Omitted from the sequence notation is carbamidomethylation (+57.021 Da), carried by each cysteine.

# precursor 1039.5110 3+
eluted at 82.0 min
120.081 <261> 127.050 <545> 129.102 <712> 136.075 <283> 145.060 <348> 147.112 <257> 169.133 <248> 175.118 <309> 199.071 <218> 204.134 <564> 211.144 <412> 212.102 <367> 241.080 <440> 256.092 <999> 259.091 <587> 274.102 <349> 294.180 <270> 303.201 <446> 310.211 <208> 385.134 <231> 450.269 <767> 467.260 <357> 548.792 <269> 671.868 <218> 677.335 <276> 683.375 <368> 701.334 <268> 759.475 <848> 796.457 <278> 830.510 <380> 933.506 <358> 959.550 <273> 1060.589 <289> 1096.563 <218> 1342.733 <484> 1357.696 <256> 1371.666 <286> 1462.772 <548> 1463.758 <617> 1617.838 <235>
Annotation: -
Peptide call: no reliable match

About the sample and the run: Origin (species): Mus musculus. Conditions of this sample: material: male germ cells; fraction: fraction 3. The protease here was trypsin. Peptides were fragmented with HCD and the spectra were recorded on Q Exactive HF.